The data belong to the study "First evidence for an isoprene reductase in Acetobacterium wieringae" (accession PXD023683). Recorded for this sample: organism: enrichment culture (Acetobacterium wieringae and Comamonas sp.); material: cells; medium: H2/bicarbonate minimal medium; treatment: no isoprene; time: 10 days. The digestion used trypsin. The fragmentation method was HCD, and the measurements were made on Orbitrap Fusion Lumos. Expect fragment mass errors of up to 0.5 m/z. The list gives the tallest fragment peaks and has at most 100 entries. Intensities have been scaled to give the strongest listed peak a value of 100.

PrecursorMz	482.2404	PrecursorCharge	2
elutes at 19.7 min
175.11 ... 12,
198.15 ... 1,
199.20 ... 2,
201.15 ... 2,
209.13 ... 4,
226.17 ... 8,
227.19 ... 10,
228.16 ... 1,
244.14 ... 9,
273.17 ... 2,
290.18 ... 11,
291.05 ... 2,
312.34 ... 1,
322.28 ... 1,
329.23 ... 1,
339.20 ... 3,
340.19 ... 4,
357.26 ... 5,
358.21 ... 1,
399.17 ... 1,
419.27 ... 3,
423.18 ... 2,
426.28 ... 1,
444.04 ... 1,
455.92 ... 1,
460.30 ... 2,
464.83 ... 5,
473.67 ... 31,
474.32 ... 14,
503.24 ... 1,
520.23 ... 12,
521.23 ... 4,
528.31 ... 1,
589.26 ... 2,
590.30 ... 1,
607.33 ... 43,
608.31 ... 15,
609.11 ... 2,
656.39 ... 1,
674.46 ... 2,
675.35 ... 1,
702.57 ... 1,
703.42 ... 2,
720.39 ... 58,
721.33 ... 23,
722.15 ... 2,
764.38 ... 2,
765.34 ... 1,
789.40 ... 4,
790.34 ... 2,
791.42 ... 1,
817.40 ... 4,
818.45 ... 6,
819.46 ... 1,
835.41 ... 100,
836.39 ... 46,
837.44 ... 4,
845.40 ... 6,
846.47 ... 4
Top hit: KDLSTEDR [99%]
Modified residues: none; Elemental formula: C38H66N12O17; Calculated monoisotopic mass: 962.4669 Da; Precursor mass error: -0.7 ppm; Intensity explained: 85%; Bonds covered: 7 of 7; Observed mass: 962.466 Da
Peak labels:
835.41,y7
720.39,y6
836.39,y7 13C
607.33,y5
473.67,p-H2O(2+)
721.33,y6 13C
608.31,y5 13C
520.23,y4
175.11,y1
290.18,y2
227.19,b2-NH3
244.14,b2
226.17,b2-H2O
818.45,y7-NH3
357.26,b3
817.40,y7-H2O
521.23,y4 13C
789.40,b7
340.19,b3-NH3
339.20,b3-H2O
419.27,y3
589.26,y5-H2O
674.46,b6
790.34,b7 13C
358.21,b3 13C
819.46,y7-NH3 13C